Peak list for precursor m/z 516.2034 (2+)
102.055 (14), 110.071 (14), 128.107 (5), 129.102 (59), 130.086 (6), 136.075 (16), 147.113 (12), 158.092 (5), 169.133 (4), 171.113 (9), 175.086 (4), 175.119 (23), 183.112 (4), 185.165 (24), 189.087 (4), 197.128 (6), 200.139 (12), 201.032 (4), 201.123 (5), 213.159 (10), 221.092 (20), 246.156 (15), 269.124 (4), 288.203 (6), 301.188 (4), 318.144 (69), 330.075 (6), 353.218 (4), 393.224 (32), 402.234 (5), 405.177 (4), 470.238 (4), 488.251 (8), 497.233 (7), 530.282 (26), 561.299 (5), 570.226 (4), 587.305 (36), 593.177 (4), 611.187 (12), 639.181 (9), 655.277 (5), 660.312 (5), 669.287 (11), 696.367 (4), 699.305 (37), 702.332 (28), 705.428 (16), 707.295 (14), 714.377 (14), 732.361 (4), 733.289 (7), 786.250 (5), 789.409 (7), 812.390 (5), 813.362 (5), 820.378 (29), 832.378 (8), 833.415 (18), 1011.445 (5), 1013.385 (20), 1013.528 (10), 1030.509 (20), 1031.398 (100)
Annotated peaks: imm(E) at 102.055; imm(H) at 110.071; y1-NH3 at 158.092; y1 at 175.119; b2 at 201.032; y2 at 246.156; b3 at 330.075; y3 at 393.224; y4 at 530.282; y5 at 587.305; a6 at 611.187; b6 at 639.181; y6 at 702.332; b7 at 786.250; y7-H2O at 813.362; precursor at 1031.398
Hits:
1) C[Pyro-carbamidomethyl]GEDGHFAR, moderate

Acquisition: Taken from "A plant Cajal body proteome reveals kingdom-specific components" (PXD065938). The sample was taken from Nicotiana benthamiana. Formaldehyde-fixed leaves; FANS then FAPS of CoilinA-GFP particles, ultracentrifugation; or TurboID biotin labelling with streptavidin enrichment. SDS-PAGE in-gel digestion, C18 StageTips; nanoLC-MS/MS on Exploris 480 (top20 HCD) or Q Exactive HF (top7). Sample conditions: material: leaf nuclear fractions and isolated Cajal bodies; extract: fluorescence-activated sorted nuclei and particles, crosslink reversed; method: label-free, Orbitrap Exploris 480, top20 HCD; pooled peak list. The protease here was trypsin. Note that fragments of known charge are reported as if singly charged.